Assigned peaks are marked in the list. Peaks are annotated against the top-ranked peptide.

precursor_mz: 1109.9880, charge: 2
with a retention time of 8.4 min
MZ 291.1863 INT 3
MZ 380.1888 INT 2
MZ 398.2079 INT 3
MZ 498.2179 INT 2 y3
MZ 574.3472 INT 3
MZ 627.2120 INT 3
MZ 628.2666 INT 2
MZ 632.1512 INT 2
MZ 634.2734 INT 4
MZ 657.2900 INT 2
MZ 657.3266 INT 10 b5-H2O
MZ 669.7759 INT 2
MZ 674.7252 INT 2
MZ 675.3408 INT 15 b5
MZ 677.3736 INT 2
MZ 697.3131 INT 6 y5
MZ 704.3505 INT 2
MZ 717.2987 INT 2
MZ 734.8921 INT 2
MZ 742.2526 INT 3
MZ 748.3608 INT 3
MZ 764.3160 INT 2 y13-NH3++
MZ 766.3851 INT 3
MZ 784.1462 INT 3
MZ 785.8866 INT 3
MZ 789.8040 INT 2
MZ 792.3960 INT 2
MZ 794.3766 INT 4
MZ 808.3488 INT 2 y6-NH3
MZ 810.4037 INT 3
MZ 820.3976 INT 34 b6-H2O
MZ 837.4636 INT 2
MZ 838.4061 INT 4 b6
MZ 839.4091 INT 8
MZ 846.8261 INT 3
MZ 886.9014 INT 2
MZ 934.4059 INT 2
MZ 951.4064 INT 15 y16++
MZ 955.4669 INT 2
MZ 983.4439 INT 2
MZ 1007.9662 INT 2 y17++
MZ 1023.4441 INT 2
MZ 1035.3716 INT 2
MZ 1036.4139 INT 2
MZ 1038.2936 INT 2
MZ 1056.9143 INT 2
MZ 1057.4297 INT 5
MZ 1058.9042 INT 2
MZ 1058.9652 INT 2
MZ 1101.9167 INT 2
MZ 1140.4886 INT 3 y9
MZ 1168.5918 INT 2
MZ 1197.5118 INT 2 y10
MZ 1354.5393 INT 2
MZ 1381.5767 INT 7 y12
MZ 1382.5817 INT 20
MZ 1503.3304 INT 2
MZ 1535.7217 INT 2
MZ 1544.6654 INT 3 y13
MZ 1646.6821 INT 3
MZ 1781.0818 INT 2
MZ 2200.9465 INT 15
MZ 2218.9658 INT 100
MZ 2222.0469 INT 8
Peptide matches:
* [Carbamidomethyl]-FIQQTYPSGGEEQAQYC[Carbamidomethyl]R - 0.40
* something unlisted - 0.60

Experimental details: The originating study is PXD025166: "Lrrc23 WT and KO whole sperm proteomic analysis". The origin of the sample is Mus musculus. Recorded for this sample: material: sperm; genotype: wild type; extract: urea lysate, trypsin digest. Protease for the digest: trypsin. Instrument used: timsTOF Pro.